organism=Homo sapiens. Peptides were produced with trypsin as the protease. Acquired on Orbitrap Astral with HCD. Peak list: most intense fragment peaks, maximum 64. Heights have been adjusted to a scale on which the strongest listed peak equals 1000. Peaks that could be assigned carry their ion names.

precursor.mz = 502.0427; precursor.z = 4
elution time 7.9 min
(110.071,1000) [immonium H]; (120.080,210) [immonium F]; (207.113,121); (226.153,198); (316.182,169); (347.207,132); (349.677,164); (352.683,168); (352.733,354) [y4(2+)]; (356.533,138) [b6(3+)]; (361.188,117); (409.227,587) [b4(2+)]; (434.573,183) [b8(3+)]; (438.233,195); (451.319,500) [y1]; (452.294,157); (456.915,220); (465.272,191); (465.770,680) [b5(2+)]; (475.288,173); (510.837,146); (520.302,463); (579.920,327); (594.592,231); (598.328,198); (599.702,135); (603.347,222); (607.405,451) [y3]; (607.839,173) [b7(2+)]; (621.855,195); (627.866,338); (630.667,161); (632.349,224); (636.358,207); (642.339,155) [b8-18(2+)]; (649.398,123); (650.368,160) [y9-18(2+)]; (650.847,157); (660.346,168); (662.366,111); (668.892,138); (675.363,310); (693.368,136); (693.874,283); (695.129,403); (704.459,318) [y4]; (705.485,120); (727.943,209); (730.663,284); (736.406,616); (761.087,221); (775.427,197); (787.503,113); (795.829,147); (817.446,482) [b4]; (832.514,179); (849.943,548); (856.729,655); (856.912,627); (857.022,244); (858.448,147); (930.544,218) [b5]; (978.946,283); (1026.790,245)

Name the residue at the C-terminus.
Lysine (K)

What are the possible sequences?
(tmtpro)-FHVELHFSPGVK(tmtpro)
Estimated confidence: 98%

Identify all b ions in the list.
b4, b5, b6, b7 and b8.